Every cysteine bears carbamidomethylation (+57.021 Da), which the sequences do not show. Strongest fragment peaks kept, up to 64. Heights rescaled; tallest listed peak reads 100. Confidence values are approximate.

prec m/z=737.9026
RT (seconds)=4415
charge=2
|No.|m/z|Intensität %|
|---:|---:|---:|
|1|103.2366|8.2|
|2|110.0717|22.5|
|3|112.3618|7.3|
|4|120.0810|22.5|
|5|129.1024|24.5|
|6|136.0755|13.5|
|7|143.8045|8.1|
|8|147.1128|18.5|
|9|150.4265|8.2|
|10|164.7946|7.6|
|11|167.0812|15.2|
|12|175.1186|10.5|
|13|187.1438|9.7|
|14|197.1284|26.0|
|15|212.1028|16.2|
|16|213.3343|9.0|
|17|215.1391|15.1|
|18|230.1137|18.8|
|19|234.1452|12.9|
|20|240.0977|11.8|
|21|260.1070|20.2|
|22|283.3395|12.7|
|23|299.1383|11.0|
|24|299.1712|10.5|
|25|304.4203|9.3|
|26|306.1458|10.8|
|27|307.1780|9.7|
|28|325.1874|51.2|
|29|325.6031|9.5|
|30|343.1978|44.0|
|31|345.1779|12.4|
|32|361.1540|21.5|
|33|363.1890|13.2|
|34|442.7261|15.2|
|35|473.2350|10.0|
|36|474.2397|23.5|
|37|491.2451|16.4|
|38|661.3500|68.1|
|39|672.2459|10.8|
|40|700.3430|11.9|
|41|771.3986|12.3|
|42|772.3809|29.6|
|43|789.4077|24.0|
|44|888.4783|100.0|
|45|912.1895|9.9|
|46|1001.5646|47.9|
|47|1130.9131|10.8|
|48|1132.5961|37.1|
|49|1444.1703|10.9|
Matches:
1. LTQMIVQGLQESK (99%)
Elemental formula: C63H111N17O21S | Calculated mass: 1473.7861 Da | Error: +3.1 ppm | Share of listed intensity explained: 71% | Taxon: Dicentrarchus labrax | Observed mass: 1473.791 Da | Order not shown by the fragments: L1-T2, G8-L9
Annotation:
| m/z | ion |
|---|---|
| 147.1128 | y1+ |
| 234.1452 | y2+ |
| 363.1890 | y3+ |
| 491.2451 | y4+ |
| 661.3500 | y6+ |
| 789.4077 | y7+ |
| 888.4783 | y8+ |
| 1001.5646 | y9+ |
| 1132.5961 | y10+ |
| 215.1391 | b2+ |
| 343.1978 | b3+ |
| 474.2397 | b4+ |
| 129.1024 | y1-H2O+ |
| 345.1779 | y3-H2O+ |
| 473.2350 | y4-H2O+ |
| 771.3986 | y7-H2O+ |
| 772.3809 | y7-NH3+ |
| 197.1284 | b2-H2O+ |
| 325.1874 | b3-H2O+ |
| 187.1438 | a2+ |
| 212.1028 | internal-TQ-H2O |
| 230.1137 | internal-TQ |
| 260.1070 | internal-QM |
| 299.1712 | internal-QGL |
| 361.1540 | internal-TQM |

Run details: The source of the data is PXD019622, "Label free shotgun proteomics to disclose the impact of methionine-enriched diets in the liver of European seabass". In terms of species, the sample is from Dicentrarchus labrax. Recorded for this sample: material: liver; time: 85 days of feeding. The protease used was trypsin. Analysis was carried out on Q Exactive.